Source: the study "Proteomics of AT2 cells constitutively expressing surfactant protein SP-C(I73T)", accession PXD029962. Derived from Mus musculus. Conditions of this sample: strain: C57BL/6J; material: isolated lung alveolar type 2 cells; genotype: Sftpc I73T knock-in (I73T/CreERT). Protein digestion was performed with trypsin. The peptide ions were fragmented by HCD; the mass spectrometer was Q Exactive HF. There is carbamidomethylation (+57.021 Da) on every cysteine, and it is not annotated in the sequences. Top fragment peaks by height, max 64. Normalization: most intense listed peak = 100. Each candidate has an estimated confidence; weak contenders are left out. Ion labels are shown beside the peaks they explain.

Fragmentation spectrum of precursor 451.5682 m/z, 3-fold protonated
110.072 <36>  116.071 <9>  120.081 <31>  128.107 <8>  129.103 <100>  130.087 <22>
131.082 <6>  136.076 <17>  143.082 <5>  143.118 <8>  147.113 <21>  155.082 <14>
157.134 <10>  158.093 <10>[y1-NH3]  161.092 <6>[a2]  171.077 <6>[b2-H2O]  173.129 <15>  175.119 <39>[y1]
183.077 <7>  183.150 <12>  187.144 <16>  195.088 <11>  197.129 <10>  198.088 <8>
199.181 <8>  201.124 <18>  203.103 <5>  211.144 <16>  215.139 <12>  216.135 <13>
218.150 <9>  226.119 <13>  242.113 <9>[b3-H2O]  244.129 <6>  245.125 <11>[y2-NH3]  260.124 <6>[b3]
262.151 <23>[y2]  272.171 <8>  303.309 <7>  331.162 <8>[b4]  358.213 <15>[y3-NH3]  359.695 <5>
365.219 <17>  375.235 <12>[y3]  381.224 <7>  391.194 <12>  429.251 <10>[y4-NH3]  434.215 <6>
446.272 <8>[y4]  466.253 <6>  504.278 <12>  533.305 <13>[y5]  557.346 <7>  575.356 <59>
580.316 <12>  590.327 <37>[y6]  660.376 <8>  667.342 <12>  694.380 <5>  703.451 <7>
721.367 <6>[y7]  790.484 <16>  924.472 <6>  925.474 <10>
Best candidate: TSAALSTMGSAISR, probability 99%
Modifications: none; Formula: C54H97N17O21S; Precursor error: +4.6 ppm; Matched intensity: 24%; Protein match: Tumor protein D54 (Tpd52l2, Q9CYZ2); Precursor neutral mass: 1351.683 Da; Order not fixed by the main ion series: T1-A3, L5-T7